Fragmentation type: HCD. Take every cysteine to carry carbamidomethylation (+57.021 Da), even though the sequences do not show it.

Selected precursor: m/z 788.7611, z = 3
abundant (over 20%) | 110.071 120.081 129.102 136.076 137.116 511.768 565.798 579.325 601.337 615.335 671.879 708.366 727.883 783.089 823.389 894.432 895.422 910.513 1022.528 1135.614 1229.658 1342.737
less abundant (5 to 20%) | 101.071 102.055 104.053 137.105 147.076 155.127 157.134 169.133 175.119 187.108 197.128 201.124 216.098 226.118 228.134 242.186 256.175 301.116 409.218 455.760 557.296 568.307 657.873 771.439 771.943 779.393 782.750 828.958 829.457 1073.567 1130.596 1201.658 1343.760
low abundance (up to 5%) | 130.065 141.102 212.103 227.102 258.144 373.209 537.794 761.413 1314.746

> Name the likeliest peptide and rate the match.
PKRTIAQDYGVLKADEGISFR
ID confidence: firm
Not ruled out: none close

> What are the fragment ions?
y1 (175.119); y3 (409.218); y5 (579.325); y6 (708.366); y7 (823.389); y8 (894.432); y9 (1022.528); y9^2 (511.768); y10 (1135.614); y10^2 (568.307); y13^2 (727.883); b8 (910.513); b8^2 (455.760); b9 (1073.567); b10 (1130.596); b10^2 (565.798); b11 (1229.658); b11^2 (615.335); b12 (1342.737); b12^2 (671.879); b14^2 (771.439); b15^2 (828.958); b10-NH3^2 (557.296); a12 (1314.746); precursor-H2O^3 (782.750); precursor-NH3^3 (783.089); int. IS (201.124); int. LK (242.186); int. GIS (258.144); immonium Q (101.071); immonium E (102.055); immonium F (120.081); immonium Y (136.076); b14^2 iso1 (771.943); b15^2 iso1 (829.457)

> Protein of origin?
Peroxiredoxin-1 (PRDX1, Q06830), residues 108 to 128.